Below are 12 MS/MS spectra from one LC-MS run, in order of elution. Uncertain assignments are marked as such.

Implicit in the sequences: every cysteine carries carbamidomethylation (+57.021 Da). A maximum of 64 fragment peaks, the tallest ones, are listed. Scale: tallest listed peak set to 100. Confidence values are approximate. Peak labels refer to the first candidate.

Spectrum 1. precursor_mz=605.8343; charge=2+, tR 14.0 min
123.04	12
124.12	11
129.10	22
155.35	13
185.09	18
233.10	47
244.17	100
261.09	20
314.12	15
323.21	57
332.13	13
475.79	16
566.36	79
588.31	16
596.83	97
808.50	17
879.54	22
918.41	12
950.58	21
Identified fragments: 244.17 (y2), 566.36 (y5), 808.50 (y7), 879.54 (y8), 950.58 (y9), 475.79 (y9(2+)), 261.09 (b2), 332.13 (b3), 129.10 (y1-18), 314.12 (b3-18), 233.10 (a2), 596.83 (p-18(2+)), 323.21 (internal KPP)
Best match: EMAANKPPKPK
Probability correct: 0.95
Bonds covered: 5 of 10 | Neutral mass: 1209.654 Da | Residues whose order the peaks leave open: E1-M2, N5-K6, P7-K9, P10-K11

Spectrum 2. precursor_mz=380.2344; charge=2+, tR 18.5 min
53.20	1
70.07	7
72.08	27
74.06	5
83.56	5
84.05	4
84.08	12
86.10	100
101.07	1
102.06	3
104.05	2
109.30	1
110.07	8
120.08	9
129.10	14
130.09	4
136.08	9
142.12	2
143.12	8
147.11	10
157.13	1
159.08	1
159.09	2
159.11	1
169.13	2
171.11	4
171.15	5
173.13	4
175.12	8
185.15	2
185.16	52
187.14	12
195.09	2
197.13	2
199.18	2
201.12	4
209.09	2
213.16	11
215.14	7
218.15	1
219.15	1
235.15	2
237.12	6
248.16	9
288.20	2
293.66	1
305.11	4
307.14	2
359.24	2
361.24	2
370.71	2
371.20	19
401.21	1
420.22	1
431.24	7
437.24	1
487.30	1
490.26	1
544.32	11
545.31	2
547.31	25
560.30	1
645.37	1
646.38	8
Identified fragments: 147.11 (y1), 248.16 (y2), 361.24 (y3), 547.31 (y5), 646.38 (y6), 213.16 (b2), 129.10 (y1-18), 130.09 (y1-17), 185.16 (a2), 187.14 (internal IT-28), 197.13 (internal IT-18), 215.14 (internal IT), 72.08 (imm V), 74.06 (imm T), 84.05 (imm E-18), 84.08 (imm K-17), 86.10 (imm L/I), 102.06 (imm E)
Best match: LVGEITK
Probability correct: 0.55
Neutral mass: 758.454 Da

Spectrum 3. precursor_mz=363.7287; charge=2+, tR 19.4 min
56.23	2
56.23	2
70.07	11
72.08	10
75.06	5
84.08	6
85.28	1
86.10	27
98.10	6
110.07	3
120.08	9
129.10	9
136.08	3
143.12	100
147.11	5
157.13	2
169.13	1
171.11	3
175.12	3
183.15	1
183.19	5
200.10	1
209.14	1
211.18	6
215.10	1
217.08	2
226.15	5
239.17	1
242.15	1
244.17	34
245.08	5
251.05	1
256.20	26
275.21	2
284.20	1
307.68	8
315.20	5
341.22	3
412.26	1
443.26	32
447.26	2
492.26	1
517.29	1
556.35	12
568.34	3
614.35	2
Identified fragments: 147.11 (y1), 244.17 (y2), 556.35 (y5), 171.11 (b2), 242.15 (b3), 129.10 (y1-18), 226.15 (y2-18), 143.12 (a2), 200.10 (internal AQ), 412.26 (internal VAQI), 70.07 (imm P), 72.08 (imm V), 84.08 (imm K-17), 86.10 (imm L/I)
Best match: AVAQIPK
Probability correct: 0.30
Neutral mass: 725.443 Da

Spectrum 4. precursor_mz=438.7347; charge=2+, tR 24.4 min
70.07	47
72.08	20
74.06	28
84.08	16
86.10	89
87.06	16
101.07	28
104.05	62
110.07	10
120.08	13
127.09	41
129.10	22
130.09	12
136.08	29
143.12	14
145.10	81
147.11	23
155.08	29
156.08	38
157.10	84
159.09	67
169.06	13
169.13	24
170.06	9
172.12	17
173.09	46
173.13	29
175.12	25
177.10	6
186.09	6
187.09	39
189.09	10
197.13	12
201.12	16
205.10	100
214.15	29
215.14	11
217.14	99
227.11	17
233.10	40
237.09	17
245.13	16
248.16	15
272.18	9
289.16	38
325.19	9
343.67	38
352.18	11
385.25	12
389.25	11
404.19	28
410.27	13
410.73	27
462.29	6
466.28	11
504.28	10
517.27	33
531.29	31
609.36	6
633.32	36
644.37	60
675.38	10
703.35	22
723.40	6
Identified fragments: 175.12 (y1), 531.29 (y4), 644.37 (y5), 233.10 (b2), 74.06 (a1), 205.10 (a2), 86.10 (imm L/I), 87.06 (imm N), 104.05 (imm M)
Best match: TMIENLR
Probability correct: 0.30
Neutral mass: 875.455 Da

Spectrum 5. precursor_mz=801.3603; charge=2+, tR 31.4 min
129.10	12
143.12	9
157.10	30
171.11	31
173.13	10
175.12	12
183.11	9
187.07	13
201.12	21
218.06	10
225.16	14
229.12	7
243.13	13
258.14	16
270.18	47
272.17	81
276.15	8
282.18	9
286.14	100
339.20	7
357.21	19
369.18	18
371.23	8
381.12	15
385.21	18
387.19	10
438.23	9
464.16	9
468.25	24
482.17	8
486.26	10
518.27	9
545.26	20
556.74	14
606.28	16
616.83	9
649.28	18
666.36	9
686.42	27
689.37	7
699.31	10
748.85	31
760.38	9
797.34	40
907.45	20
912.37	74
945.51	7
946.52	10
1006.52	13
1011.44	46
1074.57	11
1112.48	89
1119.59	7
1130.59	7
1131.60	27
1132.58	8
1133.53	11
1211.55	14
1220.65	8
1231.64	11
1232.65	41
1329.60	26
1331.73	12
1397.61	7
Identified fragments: none
Best match: not identified
Neutral mass: 1600.706 Da
Part of the spectrum fits: CGYTLVFSKPGDEK [z=2] - 218.06 (b2), 276.15 (y2), 381.12 (b3), 545.26 (y5), 760.38 (y7), 907.45 (y8), 1006.52 (y9), 1220.65 (y11)

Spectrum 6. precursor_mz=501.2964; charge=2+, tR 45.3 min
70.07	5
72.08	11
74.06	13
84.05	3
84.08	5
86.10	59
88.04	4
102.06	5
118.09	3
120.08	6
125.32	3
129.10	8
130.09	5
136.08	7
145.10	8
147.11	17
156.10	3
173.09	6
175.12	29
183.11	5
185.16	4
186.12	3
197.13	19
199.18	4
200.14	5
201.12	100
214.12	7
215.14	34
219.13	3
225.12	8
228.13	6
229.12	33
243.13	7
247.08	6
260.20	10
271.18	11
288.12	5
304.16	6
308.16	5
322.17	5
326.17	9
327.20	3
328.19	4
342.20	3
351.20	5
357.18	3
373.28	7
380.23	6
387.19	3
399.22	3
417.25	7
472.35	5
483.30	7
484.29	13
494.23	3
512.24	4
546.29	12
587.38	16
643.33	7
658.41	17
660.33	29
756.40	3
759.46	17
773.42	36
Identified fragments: 147.11 (y1), 260.20 (y2), 373.28 (y3), 472.35 (y4), 587.38 (y5), 658.41 (y6), 759.46 (y7), 380.23 (y7(2+)), 243.13 (b2), 129.10 (y1-18), 130.09 (y1-17), 225.12 (b2-18), 326.17 (b3-18), 512.24 (b5-18), 102.06 (a1), 215.14 (a2), 288.12 (internal TAD), 328.19 (internal DVL), 399.22 (internal ADVL), 72.08 (imm V), 74.06 (imm T), 84.05 (imm E-18), 84.08 (imm K-17), 86.10 (imm L/I), 88.04 (imm D)
Best match: ELTADVLLK
Probability correct: 0.99
Bonds covered: 7 of 8 | Neutral mass: 1000.578 Da | Residues whose order the peaks leave open: E1-L2

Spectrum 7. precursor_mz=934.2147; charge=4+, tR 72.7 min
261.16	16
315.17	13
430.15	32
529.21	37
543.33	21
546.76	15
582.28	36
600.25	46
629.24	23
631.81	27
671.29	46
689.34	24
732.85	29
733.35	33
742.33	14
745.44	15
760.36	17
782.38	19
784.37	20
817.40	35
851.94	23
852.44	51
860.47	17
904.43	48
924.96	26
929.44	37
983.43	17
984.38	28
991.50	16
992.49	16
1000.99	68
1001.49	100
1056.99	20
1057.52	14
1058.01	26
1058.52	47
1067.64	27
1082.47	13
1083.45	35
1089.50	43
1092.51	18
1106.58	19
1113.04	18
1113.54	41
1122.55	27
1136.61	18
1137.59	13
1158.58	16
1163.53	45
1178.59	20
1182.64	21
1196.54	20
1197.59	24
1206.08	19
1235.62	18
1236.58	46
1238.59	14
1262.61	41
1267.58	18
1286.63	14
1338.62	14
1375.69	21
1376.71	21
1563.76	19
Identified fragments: none
Best match: not identified
Neutral mass: 3732.830 Da

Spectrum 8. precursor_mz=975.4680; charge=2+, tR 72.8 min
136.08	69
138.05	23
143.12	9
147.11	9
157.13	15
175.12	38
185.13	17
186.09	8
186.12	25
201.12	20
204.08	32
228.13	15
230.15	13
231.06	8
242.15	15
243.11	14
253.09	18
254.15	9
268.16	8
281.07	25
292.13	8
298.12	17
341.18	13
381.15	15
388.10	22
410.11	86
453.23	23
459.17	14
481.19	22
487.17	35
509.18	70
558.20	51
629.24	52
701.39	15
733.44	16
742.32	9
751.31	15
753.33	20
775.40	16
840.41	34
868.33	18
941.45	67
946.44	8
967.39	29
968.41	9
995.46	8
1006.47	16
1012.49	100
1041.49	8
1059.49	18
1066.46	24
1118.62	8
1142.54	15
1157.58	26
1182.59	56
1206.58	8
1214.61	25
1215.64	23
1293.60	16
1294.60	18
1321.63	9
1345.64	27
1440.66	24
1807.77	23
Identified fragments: none
Best match: no peptide assigned
Neutral mass: 1948.921 Da

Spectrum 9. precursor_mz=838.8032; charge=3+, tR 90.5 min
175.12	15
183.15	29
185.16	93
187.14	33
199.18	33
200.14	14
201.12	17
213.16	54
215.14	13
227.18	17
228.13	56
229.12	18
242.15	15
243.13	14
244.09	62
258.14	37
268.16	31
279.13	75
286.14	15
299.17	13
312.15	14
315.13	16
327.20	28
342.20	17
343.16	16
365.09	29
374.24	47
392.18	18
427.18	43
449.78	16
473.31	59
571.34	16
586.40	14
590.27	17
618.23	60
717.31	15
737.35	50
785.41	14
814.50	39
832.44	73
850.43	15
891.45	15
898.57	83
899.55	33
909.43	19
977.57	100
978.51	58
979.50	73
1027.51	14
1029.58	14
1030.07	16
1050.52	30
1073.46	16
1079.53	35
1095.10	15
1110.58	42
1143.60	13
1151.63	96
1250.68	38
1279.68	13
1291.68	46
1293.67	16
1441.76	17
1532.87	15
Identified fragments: 898.57 (y8), 449.78 (y8(2+)), 1029.58 (y9), 1291.68 (y11), 1532.87 (y13), 1030.07 (y18(2+)), 1151.63 (y20(2+)), 213.16 (b2), 327.20 (b3), 571.34 (y5-18), 185.16 (a2), 299.17 (internal NAL), 315.13 (internal ENA), 342.20 (internal LEV)
Best match: VLNENALEVIKDFMPVLTEVIK
Probability correct: 0.75
Neutral mass: 2513.388 Da

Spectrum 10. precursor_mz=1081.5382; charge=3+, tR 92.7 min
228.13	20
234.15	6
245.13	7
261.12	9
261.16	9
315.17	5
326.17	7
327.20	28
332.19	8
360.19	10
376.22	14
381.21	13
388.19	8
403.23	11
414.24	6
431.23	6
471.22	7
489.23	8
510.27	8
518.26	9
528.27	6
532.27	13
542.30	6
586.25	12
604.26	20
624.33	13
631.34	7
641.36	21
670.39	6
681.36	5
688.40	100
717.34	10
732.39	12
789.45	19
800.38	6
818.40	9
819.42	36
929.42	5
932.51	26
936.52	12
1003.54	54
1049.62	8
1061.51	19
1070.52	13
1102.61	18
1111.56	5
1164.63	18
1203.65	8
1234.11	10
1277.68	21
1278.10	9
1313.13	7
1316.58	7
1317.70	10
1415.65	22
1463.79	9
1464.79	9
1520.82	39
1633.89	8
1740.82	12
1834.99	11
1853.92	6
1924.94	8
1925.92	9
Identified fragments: none
Best match: none found
Neutral mass: 3241.593 Da

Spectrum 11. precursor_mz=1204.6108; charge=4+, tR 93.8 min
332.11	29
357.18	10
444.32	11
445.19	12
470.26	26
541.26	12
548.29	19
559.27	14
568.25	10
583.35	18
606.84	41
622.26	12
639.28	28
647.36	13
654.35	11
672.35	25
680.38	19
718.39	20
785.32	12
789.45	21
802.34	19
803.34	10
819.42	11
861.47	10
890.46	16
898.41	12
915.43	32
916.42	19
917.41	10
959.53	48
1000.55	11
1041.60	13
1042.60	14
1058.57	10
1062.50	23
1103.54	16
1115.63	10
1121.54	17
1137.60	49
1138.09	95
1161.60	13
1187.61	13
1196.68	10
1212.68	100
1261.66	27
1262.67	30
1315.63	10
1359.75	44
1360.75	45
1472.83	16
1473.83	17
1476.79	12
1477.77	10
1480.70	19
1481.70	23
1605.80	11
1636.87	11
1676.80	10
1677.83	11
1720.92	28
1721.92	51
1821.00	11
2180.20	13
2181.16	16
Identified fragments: none
Best match: not identified
Neutral mass: 4814.414 Da

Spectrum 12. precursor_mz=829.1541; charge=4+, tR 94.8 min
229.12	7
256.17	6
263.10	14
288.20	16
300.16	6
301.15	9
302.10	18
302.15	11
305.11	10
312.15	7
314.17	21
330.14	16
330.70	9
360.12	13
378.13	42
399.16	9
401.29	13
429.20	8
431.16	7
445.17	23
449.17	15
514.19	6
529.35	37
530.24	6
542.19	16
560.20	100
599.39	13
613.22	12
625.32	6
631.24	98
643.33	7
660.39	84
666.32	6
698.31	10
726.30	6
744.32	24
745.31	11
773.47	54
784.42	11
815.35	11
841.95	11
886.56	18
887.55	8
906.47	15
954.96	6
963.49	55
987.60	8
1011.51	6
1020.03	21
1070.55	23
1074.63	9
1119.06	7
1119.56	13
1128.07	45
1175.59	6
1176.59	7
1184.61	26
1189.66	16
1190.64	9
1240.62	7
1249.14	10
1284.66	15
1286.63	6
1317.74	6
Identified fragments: none
Best match: unknown
Neutral mass: 3312.587 Da

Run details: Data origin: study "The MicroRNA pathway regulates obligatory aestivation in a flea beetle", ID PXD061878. Material from Psylliodes chrysocephalus was analysed. The proteins had been digested by trypsin. Fragmentation by HCD; spectra measured on Q Exactive.